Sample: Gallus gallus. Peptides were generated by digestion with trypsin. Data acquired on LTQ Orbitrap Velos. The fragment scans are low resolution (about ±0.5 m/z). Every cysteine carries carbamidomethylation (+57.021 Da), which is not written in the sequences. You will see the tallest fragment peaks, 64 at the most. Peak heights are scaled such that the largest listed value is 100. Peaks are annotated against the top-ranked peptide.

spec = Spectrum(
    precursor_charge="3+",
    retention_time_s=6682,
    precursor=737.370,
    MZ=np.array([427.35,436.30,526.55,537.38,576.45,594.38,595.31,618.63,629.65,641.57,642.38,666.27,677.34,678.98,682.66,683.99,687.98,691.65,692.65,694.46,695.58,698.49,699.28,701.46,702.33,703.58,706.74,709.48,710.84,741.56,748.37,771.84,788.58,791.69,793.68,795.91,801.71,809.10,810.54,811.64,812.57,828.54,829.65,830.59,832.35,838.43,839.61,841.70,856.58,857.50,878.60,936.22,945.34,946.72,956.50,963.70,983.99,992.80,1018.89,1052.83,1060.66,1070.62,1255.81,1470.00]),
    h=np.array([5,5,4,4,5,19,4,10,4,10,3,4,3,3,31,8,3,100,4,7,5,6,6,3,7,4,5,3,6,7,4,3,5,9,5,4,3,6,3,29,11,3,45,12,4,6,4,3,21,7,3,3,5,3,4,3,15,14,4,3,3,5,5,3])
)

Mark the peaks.
436.30 = y3, 537.38 = y4, 594.38 = y5, 741.56 = y6, 856.58 = y7, 1070.62 = y9, 691.65 = y12^2, 791.69 = y14^2, 992.80 = y18^2, 629.65 = b6, 829.65 = b8, 1255.81 = b12, 1470.00 = b14, 809.10 = b15^2, 682.66 = y12-H2O^2, 698.49 = b7-H2O, 811.64 = b8-H2O, 595.31 = y5 iso1, 812.57 = b8-H2O iso1, 830.59 = b8 iso1, 857.50 = y7 iso1

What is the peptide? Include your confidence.
ILTSDVSIPDVDVDFGTNFR
P(correct): 0.99
Alternatives: none found

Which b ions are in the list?
b6, b8, b12, b14 and b15.

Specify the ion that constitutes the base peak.
That peak, m/z 691.65, is y12^2: the last 12 residues (PDVDVDFGTNFR), charge 2+.

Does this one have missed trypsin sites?
Zero.